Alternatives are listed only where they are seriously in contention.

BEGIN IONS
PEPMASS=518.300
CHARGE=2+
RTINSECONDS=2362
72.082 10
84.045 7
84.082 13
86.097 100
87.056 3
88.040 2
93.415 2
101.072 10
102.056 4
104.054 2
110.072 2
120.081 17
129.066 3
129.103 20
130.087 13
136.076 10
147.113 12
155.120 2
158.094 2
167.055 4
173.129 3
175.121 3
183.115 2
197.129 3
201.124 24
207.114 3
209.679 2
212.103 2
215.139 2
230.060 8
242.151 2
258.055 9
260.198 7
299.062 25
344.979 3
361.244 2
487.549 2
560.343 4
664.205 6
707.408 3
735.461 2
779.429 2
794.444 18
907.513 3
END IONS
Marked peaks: 147.113 = y1; 260.198 = y2; 361.244 = y3; 560.343 = y5; 707.408 = y6; 794.444 = y7; 129.066 = b2; 242.151 = b3; 129.103 = y1-H2O; 130.087 = y1-NH3; 101.072 = a2; 173.129 = int(LS-CO); 183.115 = int(LS-H2O); 197.129 = int(TI-H2O); 201.124 = int(LS); 215.139 = int(TI); 84.045 = immonium Q-NH3; 84.082 = immonium K-NH3; 86.097 = immonium L/I; 120.081 = immonium F
Top candidate: GALSFAQTIK
Confidence in the match: 99%
Mods: none | Molecular formula: C47H78N12O14 | Calculated mass: 1034.5760 Da | Matched intensity: 70% | Taxon: Dictyostelium discoideum | Stretches of unproven order: G1-A2, A6-Q7

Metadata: The biological source of the sample is Dictyostelium discoideum. The peptides come from proteins digested with trypsin. These are HCD spectra acquired on Q Exactive.